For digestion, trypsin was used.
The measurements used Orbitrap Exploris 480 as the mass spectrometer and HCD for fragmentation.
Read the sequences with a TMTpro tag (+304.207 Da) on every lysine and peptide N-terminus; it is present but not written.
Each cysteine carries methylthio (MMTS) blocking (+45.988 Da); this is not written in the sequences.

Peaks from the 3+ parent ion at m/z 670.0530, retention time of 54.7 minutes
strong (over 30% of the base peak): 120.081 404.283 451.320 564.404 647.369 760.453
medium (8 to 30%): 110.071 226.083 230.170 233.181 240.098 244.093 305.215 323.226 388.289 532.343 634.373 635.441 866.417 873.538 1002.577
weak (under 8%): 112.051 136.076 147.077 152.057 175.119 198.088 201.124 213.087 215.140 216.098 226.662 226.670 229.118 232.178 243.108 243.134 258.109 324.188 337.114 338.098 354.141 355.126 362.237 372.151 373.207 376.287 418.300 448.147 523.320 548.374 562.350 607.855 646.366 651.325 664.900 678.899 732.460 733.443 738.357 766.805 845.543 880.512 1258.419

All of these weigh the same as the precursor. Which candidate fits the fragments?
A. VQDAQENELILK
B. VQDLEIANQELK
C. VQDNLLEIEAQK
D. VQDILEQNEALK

Choice D (VQDILEQNEALK).

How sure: near certain, 99%
Ions assigned: 201.12: DI-CO internal | 215.14: LE-CO internal | 216.10: QD-CO internal | 229.12: DI internal | 240.10: EQ-H2O internal | 243.11: QN internal | 243.13: LE internal | 244.09: QD internal | 258.11: EQ internal | 305.22: intact tag | 354.14: EQN-H2O internal | 372.15: EQN internal | 376.29: a1 | 404.28: b1 | 451.32: y1 | 532.34: b2 | 564.40: y2 | 635.44: y3 | 647.37: b3 | 732.46: a4 | 760.45: b4 | 845.54: a5 | 873.54: b5 | 1002.58: b6